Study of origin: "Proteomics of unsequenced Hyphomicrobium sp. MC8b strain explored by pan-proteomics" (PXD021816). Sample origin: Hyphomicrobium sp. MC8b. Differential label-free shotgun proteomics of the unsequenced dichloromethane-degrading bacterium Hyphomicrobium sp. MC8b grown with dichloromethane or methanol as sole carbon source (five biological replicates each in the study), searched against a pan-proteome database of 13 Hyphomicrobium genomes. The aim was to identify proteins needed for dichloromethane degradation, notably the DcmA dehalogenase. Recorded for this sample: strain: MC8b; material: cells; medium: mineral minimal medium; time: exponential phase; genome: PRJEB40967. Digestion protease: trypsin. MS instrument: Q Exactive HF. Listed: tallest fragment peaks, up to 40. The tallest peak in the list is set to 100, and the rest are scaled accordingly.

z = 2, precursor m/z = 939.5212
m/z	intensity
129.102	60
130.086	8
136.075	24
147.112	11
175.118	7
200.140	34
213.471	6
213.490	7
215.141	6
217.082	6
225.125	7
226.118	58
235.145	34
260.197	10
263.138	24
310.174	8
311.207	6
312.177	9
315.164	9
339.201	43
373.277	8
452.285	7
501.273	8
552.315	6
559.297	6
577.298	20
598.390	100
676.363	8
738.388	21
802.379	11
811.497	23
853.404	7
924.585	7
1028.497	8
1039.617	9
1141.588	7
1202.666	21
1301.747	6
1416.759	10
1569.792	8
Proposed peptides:
* YVAKDVYDIGGVPQILK: high
Formula: C88H140N20O25
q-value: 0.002
Protein: Dihydroxy-acid dehydratase (ilvD, N0B241)
Precursor neutral mass: 1877.028 Da
Residues whose order the peaks leave open: Y1-V2, A3-K4, G10-V12, P13-Q14
Labelled peaks:
129.102	60	y1-H2O
130.086	8	y1-NH3
136.075	24	immonium Y
147.112	11	y1
175.118	7	unknown
200.140	34	int AK
213.471	6	unknown
213.490	7	unknown
215.141	6	unknown
217.082	6	unknown
225.125	7	unknown
226.118	58	int PQ
235.145	34	a2
260.197	10	y2
263.138	24	b2
310.174	8	unknown
311.207	6	unknown
312.177	9	unknown
315.164	9	int AKD
339.201	43	int PQI
373.277	8	y3
452.285	7	int PQIL
501.273	8	unknown
552.315	6	unknown
559.297	6	b5-H2O
577.298	20	b5
598.390	100	y5
676.363	8	b6
738.388	21	unknown
802.379	11	unknown
811.497	23	y8
853.404	7	unknown
924.585	7	y9
1028.497	8	unknown
1039.617	9	y10
1141.588	7	unknown
1202.666	21	y11
1301.747	6	y12
1416.759	10	y13
1569.792	8	unknown